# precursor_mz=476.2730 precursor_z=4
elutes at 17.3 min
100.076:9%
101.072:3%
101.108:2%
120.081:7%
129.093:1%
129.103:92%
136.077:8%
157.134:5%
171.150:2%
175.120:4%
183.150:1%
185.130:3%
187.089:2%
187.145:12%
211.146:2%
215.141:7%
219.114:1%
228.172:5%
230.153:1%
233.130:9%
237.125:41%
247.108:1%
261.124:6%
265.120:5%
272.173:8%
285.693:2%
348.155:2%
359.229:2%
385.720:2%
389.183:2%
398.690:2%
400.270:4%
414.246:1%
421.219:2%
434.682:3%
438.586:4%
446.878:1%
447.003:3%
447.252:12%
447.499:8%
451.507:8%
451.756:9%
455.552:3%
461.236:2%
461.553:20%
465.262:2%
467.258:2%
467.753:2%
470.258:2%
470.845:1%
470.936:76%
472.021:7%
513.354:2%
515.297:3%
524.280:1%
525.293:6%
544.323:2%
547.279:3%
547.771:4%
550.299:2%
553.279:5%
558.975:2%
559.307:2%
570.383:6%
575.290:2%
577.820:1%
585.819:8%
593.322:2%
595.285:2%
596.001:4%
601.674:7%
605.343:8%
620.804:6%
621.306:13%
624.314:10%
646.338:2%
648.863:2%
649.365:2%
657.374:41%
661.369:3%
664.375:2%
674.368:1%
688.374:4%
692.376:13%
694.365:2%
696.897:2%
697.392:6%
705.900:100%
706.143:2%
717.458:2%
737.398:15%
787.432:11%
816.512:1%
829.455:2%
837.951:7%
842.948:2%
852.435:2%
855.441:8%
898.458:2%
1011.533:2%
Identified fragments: 175.120 is y1 +R, 272.173 is y2 +P, 400.270 is y3 +K, 513.354 is y4 +L, 570.383 is y5 +G, 285.693 is y5²⁺, 359.229 is y6²⁺ +F, 816.512 is y7 +V, 544.323 is y9²⁺ +RD, 657.374 is y11²⁺ +PE, 438.586 is y11³⁺, 705.900 is y12²⁺ +P, 470.936 is y12³⁺, 787.432 is y13²⁺ +Y, 525.293 is y13³⁺, 837.951 is y14²⁺ +T, 558.975 is y14³⁺, 601.674 is y15³⁺ +K, 451.507 is y15⁴⁺, 228.172 is b2 +VK, 593.322 is b10²⁺, 648.863 is y11-NH3²⁺, 696.897 is y12-H2O²⁺, 697.392 is y12-NH3²⁺, 211.146 is b2-NH3, 472.021 is p-NH3⁴⁺, 230.153 is int. KT, 233.130 is int. YP-CO, 237.125 is int. TY-CO, 247.108 is int. TY-H2O, 261.124 is int. YP, 265.120 is int. TY, 595.285 is int. PPERD, 101.108 is imm. K, 120.081 is imm. F, 136.077 is imm. Y, 451.756 is y15⁴⁺+i, 559.307 is y14³⁺+i, 649.365 is y11-NH3²⁺+i
Sequence: VKTYPPERDVFGLKPR, probability 0.99
PTMs: none; Monoisotopic mass: 1901.0523 Da; Precursor mass error: +5.6 ppm; Intensity explained: 55%; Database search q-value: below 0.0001; Organism: Acididesulfobacillus acetoxydans; Measured neutral mass: 1901.063 Da

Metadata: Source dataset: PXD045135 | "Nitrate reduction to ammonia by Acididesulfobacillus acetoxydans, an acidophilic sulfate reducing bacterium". Sample species: Acididesulfobacillus acetoxydans. Sample details: strain: DSM 29876; material: cells; medium: anoxic basal medium with glycerol and yeast extract; time: mid-exponential phase; treatment: sulfate as electron acceptor (20 mM sulfate). The digesting enzyme was trypsin. Fragmentation by HCD; spectra measured on Orbitrap Exploris 480.